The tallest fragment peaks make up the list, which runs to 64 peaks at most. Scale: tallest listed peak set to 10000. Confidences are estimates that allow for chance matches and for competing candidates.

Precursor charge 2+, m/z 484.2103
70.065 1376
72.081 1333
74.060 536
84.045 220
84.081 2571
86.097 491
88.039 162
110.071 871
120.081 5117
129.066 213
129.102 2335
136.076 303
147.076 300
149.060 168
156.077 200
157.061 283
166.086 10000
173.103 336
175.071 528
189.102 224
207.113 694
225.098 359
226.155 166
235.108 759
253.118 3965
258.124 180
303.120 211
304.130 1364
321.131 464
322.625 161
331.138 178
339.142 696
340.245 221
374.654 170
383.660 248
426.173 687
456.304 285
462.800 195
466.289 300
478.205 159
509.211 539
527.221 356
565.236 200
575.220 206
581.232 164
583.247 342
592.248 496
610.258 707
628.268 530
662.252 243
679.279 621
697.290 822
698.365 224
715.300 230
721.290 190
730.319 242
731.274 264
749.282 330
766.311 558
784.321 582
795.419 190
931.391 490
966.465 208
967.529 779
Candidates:
- NSHSTTSSF, probability 0.99
Modifications: none | Elemental formula: C39H58N12O17 | Backbone bonds with an ion: 6 of 8 | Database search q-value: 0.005 | Precursor neutral mass: 966.406 Da | Order taken from the database: N1-H3
Peaks accounted for:
imm. T 74.060
imm. H 110.071
imm. F 120.081
internal SS-CO 147.076
internal SS-H2O 157.061
y1 166.086
internal SS 175.071
internal SH 225.098
y2-H2O 235.108
y2 253.118
b3-H2O 321.131
b3 339.142
b4 426.173
b5-H2O 509.211
b5 527.221
b6-H2O 610.258
b6 628.268
b7-H2O 697.290
b7 715.300
b8-H2O 784.321

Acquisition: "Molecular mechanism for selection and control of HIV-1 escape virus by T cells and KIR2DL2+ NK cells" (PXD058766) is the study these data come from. Species in the dataset: Homo sapiens and Human immunodeficiency virus 1. Conditions of this sample: strain: CD4.221-C*12:02; material: B lymphoblastoid cells; treatment: HIV-1 NL4-3 PolV472A infection; genotype: virus Pol V472A mutant; time: 3 days post infection; extract: HLA class I peptides (W6/32 immunoprecipitation); fraction: even fraction pool. Note that the peptides were measured with no protease digestion. Instrument | Q Exactive HF.